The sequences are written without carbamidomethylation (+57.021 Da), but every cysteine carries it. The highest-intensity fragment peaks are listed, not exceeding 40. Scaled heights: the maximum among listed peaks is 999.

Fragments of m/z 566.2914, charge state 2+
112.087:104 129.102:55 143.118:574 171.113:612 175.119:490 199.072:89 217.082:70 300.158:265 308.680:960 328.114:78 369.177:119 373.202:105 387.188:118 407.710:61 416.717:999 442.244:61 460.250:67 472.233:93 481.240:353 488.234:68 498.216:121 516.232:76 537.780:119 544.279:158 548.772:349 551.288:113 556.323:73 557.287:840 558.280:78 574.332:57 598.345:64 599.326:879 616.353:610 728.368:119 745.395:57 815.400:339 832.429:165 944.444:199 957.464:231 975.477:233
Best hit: GLESEPTSRR - confident
PTMs: none; Molecular formula: C45H78N16O18; Calculated monoisotopic mass: 1130.5680 Da; Error: +0.2 ppm; Cleavages seen: 6 of 9
Matched peaks: 112.087 = R-17 immonium | 143.118 = a_2 | 171.113 = b_2 | 175.119 = y_1 | 199.072 = int(ES-18) | 217.082 = int(ES) | 300.158 = b_3 | 308.680 = y_5(2+) | 369.177 = b_4-18 | 373.202 = y_6(2+) | 387.188 = b_4 | 407.710 = y_7-18(2+) | 416.717 = y_7(2+) | 442.244 = int(PTSR) | 472.233 = y_8-18(2+) | 481.240 = y_8(2+) | 488.234 = a_5 | 498.216 = b_5-18 | 516.232 = b_5 | 537.780 = y_9(2+) | 557.287 = prec-18(2+) | 598.345 = y_5-18 | 599.326 = y_5-17 | 616.353 = y_5 | 728.368 = y_6-17 | 745.395 = y_6 | 815.400 = y_7-17 | 832.429 = y_7 | 944.444 = y_8-17 | 957.464 = b_9

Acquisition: Experimental condition: run type: standard. Acquired with HCD fragmentation. Sample: chemically synthesised peptides.